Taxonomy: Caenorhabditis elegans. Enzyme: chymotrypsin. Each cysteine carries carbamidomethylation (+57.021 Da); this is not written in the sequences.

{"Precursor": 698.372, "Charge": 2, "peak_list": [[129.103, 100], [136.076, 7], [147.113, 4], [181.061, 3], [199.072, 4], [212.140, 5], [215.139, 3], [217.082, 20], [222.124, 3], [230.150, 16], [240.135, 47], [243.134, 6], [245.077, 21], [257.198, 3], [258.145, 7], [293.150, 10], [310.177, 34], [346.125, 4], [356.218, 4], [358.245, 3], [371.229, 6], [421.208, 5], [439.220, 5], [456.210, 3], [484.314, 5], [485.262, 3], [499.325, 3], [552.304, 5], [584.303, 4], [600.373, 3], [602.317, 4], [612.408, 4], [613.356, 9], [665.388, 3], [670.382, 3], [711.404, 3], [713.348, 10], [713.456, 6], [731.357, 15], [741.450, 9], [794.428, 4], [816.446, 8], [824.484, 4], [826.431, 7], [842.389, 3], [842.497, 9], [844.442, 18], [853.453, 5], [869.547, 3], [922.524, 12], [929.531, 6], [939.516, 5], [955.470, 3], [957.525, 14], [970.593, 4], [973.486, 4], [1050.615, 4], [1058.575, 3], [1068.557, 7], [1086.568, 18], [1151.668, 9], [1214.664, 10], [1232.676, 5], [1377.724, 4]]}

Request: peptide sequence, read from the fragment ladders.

The 2+ precursor at m/z 698.372 corresponds to a neutral mass of 1394.729 Da.

The y series goes from the C-terminus, and its starting value is water plus a proton (19.018):
y2 310.177: +291.159 = a mass that would fit K + Y
y3 439.220: +129.043 = E
y4 552.304: +113.084 = L/I
y5 665.388: +113.084 = L/I
y6 794.428: +129.040 = E
y7 922.524: +128.096 = K
y8 1050.615: +128.091 = K
y9 1151.668: +101.053 = T
Interval from the last y ion to the full peptide (MH+): 244.07 = a mass that would fit D + E, or M(+15.99) + P

In the b series, reading runs from the N-terminus and begins at a proton (1.007):
b2 245.077: +244.070 = a mass that would fit D + E, or M(+15.99) + P
b3 346.125: +101.048 = T
b5 602.317: +256.192 = perhaps K + K
b6 731.357: +129.040 = E
b7 844.442: +113.085 = L/I
b8 957.525: +113.083 = L/I
b9 1086.568: +129.043 = E
b10 1214.664: +128.096 = K
Final b -> MH+ less water: 163.06 = Y

The steps fix <244.070>TKKELLEKY, where a mass stands for residues that they leave open. Leu and Ile weigh the same, so both are written L.

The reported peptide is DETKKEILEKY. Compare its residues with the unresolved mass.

DE accounts for the 244.070 gap (calc. 244.070).
Whole peptide: calculated 1394.729 Da, measured 1394.729.

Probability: 0.99
Explained peaks: 136.076 is imm Y; 212.140 is int(TK-H2O); 215.139 is int(EI-CO); 217.082 is a2; 230.150 is int(TK); 240.135 is int(KE-H2O); 243.134 is int(EI); 245.077 is b2; 257.198 is int(KK); 258.145 is int(KE); 293.150 is y2-NH3; 310.177 is y2; 346.125 is b3; 356.218 is int(EIL); 358.245 is int(TKK); 371.229 is int(KEI); 421.208 is y3-H2O; 439.220 is y3; 456.210 is b4-H2O; 484.314 is int(KEIL); 485.262 is int(EILE); 499.325 is int(KKEI); 552.304 is y4; 584.303 is b5-H2O; 602.317 is b5; 665.388 is y5; 713.348 is b6-H2O; 731.357 is b6; 794.428 is y6; 816.446 is a7; 826.431 is b7-H2O; 844.442 is b7; 922.524 is y7; 929.531 is a8; 939.516 is b8-H2O; 957.525 is b8; 1050.615 is y8; 1058.575 is a9; 1068.557 is b9-H2O; 1086.568 is b9; 1151.668 is y9; 1214.664 is b10